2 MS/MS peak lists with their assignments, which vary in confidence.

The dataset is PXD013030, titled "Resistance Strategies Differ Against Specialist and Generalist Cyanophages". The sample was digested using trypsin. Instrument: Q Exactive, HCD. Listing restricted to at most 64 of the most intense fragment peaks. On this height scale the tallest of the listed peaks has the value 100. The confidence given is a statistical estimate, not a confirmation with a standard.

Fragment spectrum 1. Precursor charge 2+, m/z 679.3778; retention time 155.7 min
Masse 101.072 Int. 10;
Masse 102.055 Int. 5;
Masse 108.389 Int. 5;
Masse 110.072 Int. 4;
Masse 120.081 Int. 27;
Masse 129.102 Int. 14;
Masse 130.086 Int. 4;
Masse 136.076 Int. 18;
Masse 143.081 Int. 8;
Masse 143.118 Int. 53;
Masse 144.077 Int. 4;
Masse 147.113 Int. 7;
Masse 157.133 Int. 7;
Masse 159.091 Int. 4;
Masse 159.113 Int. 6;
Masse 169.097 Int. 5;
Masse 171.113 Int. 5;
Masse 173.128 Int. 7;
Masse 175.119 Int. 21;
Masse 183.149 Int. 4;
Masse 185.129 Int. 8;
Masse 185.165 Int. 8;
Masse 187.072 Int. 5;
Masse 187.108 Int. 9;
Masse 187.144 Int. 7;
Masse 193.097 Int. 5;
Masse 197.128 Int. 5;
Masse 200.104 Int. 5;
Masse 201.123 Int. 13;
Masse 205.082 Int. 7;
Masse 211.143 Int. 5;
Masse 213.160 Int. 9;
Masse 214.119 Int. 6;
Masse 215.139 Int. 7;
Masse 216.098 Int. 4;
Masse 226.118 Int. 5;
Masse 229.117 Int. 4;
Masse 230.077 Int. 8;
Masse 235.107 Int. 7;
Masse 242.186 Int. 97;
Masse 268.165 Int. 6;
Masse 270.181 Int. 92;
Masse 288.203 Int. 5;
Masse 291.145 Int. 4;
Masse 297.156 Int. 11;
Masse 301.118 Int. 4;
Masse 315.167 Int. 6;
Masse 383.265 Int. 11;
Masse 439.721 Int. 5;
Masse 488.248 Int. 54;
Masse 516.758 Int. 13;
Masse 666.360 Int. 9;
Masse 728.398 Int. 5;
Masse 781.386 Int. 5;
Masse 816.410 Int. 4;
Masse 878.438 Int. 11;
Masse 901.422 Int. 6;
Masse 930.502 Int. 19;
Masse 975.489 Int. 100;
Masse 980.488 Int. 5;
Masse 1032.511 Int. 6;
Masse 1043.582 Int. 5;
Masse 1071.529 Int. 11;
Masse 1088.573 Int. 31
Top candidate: (cam)-LVIPPDLAYGSR [0.80]
Annotated peaks: 136.076 = imm. Y, 143.118 = a1, 157.133 = int LA-CO, 171.113 = b1, 175.119 = y1, 183.149 = int IP-CO, 185.129 = int LA, 185.165 = int VI-CO, 201.123 = int DL-CO, 211.143 = int IP, 213.160 = int VI, 229.117 = int DL, 235.107 = int AY, 242.186 = a2, 270.181 = b2, 383.265 = b3, 439.721 = y8^2, 488.248 = y9^2, 666.360 = y6, 781.386 = y7, 878.438 = y8, 975.489 = y9, 1088.573 = y10

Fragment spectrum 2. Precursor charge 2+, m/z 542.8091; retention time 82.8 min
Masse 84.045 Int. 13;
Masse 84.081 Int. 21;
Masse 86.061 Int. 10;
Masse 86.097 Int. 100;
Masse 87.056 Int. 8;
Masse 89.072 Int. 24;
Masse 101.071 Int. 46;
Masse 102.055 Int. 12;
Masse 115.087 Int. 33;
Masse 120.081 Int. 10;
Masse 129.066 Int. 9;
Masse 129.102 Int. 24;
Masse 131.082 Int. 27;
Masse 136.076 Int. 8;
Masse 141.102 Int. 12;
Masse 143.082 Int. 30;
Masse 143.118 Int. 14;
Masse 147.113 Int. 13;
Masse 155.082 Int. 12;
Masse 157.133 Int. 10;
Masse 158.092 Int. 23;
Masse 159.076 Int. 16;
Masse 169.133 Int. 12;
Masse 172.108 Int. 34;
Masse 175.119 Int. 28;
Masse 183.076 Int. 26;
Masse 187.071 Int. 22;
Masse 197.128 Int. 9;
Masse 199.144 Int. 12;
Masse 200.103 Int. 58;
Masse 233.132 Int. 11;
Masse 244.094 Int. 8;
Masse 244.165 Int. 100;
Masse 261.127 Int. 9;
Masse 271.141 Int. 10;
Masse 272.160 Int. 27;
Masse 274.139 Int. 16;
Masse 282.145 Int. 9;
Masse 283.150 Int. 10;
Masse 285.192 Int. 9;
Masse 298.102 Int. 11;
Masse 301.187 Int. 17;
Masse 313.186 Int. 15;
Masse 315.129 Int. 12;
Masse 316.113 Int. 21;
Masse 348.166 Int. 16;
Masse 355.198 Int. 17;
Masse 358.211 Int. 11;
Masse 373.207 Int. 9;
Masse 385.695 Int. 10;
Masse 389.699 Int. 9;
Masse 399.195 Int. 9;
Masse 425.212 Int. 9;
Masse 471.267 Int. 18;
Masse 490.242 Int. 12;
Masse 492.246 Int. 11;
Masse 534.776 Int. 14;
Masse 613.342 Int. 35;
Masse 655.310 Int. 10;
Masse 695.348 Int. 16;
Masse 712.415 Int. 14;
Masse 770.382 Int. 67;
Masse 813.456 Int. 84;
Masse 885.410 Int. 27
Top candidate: (cam)-TITVAAPGAAR [0.80]
Annotated peaks: 86.097 = imm. L/I, 131.082 = a1, 158.092 = y1-NH3, 159.076 = b1, 175.119 = y1, 200.103 = int GAA, 244.165 = a2, 272.160 = b2, 355.198 = b3-H2O, 373.207 = b3, 471.267 = y5, 613.342 = y7, 712.415 = y8, 813.456 = y9